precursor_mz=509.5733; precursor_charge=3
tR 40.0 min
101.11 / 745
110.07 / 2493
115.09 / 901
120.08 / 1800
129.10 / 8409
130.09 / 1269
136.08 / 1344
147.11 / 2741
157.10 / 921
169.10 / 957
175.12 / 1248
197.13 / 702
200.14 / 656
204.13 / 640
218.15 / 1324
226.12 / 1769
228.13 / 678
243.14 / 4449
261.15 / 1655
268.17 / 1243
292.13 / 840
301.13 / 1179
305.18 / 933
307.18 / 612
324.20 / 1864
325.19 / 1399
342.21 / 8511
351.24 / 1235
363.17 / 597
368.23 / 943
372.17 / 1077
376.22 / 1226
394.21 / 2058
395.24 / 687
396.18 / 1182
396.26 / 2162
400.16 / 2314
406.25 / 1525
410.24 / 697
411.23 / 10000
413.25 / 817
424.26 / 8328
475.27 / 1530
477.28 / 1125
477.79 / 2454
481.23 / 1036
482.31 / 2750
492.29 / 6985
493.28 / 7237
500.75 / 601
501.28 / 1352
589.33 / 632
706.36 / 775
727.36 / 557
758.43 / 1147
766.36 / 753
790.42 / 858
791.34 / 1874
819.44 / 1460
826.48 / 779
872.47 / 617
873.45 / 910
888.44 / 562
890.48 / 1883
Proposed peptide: KPM(ox)SC(cam)GNFNVATGK (confidence 0.90)
Mods: oxidation on M3 and carbamidomethylation on C5 | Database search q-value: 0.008
Interpreted peaks:
101.11 → a1
120.08 → imm. F
129.10 → y1-H2O
130.09 → y1-NH3
147.11 → y1
204.13 → y2
305.18 → y3
376.22 → y4
589.33 → y6
Probably mixed in: KALNM(ox)AINK [z=2] - b2 200.14, y2 261.15, y6 706.36, b7 758.43, y7 819.44, b8 872.47, y8 890.48

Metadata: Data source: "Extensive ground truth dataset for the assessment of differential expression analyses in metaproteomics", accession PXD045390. The proteins underwent trypsin digestion. MS instrument: Orbitrap Exploris 480 | fragmentation: HCD.